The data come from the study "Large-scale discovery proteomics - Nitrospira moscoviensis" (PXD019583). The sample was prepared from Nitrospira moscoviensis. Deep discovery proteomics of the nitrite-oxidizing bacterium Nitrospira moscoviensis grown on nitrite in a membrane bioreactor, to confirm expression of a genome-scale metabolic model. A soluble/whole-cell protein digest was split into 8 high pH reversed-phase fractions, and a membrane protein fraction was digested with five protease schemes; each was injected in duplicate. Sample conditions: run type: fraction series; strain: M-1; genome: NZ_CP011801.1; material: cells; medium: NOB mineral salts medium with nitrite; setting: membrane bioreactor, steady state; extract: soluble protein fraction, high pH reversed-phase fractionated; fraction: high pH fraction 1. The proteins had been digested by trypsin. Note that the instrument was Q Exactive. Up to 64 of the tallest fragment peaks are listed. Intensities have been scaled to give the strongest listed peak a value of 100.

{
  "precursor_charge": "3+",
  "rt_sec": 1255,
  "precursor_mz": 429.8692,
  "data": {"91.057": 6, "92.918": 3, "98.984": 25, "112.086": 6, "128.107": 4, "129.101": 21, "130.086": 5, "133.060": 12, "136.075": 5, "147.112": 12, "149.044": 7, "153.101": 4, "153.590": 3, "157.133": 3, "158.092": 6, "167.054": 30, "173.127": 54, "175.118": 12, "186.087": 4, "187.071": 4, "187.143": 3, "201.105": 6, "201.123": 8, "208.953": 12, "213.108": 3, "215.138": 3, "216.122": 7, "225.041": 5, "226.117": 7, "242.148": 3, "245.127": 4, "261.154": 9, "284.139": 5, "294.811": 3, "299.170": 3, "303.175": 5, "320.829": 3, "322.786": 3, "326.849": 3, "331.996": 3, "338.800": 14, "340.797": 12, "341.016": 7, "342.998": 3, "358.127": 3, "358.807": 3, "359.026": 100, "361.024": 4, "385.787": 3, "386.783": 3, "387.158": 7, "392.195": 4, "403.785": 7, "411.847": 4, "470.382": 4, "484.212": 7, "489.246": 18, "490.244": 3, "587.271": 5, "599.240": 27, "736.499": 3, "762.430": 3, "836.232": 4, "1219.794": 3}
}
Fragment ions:
mz,ion
112.09,immonium R-NH3
129.10,y1-H2O
130.09,y1-NH3
147.11,y1
173.13,a2
201.12,b2
245.13,y4++
261.15,y2
387.16,DRD internal
392.20,y3
484.21,DRDP internal
489.25,y4
587.27,b5
ID: SIDRDPDPMNK
Certainty: very strong, 99%
Mass error: -5.2 ppm | Matched intensity: 28% | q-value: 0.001 | Species: Nitrospira moscoviensis | Precursor neutral mass: 1286.586 Da | Residues the ladder does not order: S1-I2, D3-D5, P6-D7